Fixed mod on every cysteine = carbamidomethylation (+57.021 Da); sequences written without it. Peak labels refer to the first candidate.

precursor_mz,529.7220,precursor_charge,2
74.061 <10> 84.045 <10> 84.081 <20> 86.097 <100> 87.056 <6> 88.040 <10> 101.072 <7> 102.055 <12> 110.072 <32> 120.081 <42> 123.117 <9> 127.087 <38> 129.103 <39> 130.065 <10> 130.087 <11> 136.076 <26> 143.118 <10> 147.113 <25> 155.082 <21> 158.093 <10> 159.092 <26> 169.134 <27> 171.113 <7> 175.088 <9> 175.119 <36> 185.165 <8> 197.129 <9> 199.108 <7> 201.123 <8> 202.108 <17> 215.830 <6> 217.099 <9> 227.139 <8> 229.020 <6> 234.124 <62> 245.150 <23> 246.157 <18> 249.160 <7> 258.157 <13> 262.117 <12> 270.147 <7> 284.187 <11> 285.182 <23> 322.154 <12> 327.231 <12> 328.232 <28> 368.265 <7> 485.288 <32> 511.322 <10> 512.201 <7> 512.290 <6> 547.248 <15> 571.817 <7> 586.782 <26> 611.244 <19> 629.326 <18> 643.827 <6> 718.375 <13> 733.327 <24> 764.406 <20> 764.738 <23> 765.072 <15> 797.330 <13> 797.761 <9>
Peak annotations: 234.124: a2+; 120.081: imm. F; 175.119: y1+; 159.092: imm. W; 733.327: y6-CH4SO+; 611.244: y5+; 547.248: y5-CH4SO+; 258.157: y2-CH4SO+; 797.330: y6+; 262.117: b2+; 322.154: y2+; 158.093: y1-NH3+; 88.040: imm. D; 87.056: a1+
ID: NFWSSDM[+15.9949]R (confidence 99%)
Mods: oxidation on M7
Formula: C45H63N13O15S
Mass error: +0.7 ppm
Backbone bonds with an ion: 4 of 7
Organism: Ectocarpus siliculosus

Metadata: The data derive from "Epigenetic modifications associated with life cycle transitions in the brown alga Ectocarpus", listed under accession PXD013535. This one is from Ectocarpus siliculosus. The sample: strain: Ec32; material: histones from isolated nuclei; extract: acid-extracted histones, SDS-PAGE gel band, protease digest. Enzyme used for proteolysis: trypsin. The measurements used Q Exactive HF-X as the mass spectrometer and HCD for fragmentation.